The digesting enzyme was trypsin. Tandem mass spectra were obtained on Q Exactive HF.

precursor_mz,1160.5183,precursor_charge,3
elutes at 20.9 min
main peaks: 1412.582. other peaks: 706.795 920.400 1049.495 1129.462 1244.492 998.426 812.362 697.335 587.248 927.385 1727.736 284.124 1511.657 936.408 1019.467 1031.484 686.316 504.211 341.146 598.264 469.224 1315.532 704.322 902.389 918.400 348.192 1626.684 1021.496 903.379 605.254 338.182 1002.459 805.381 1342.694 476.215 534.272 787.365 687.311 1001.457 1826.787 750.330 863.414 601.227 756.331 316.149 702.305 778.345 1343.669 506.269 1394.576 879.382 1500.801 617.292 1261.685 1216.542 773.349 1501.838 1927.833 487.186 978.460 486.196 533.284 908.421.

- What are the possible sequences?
  1. AYIWDETGLPENYSITDVPADMADDVEMYR, 0.99

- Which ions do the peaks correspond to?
  284.12: internal PAD | 316.15: internal TDV | 338.18: y2 | 341.15: internal PEN | 348.19: b3 | 469.22: y3 | 504.21: internal PENY | 534.27: b4 | 598.26: y4 | 601.23: internal PADMAD | 697.34: y5 | 704.32: internal PENYSI | 706.80: y12++ | 756.33: y13++ | 778.35: b6 | 812.36: y6 | 879.38: b7 | 908.42: a8 | 918.40: b8-H2O | 927.39: y7 | 936.41: b8 | 998.43: y8 | 1021.50: a9 | 1031.48: b9-H2O | 1049.50: b9 | 1129.46: y9 | 1244.49: y10 | 1315.53: y11 | 1394.58: y12-H2O | 1412.58: y12 | 1511.66: y13 | 1626.68: y14 | 1727.74: y15 | 1927.83: y17

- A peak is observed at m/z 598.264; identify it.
  Identity of m/z 598.264: y4 - the last 4 residues (EMYR), charge 1+.